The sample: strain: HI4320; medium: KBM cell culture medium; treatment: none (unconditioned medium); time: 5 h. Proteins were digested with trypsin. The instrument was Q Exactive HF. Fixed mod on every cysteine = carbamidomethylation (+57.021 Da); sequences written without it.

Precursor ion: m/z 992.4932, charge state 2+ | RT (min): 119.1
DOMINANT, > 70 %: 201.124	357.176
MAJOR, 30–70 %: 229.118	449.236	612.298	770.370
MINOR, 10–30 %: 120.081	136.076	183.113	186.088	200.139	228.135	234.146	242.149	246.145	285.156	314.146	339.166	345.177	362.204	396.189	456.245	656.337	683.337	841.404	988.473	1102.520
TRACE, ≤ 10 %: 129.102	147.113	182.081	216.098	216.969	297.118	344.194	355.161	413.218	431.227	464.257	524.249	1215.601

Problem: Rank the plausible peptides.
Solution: DLQVGQQLNFASAYSQSK (confident)

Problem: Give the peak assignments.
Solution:
* 201.124 = a2
* 357.176 = b3
* 229.118 = b2
* 449.236 = y4
* 770.370 = y7
* 612.298 = y5
* 234.146 = y2
* 683.337 = y6
* 120.081 = immonium F
* 841.404 = y8
* 186.088 = internal GQ
* 1102.520 = y10
* 200.139 = internal QV-CO
* 136.076 = immonium Y
* 285.156 = internal QVG
* 228.135 = internal QV
* 362.204 = y3
* 339.166 = b3-H2O
* 456.245 = b4
* 242.149 = internal LQ
* 314.146 = internal GQQ
* 988.473 = y9
* 345.177 = y3-NH3
* 147.113 = y1
* 129.102 = y1-H2O
* 216.098 = internal SQ
* 1215.601 = y11
* 413.218 = internal QVGQ
* 431.227 = y4-H2O
* 344.194 = y3-H2O

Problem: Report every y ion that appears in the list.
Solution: y1, y2, y3, y4, y5, y6, y7, y8, y9, y10 and y11.

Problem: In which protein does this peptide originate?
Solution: Phage replication protein (EP0005, B4EV48, Proteus mirabilis), residues 242 to 259.

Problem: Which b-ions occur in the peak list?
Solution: b2, b3 and b4.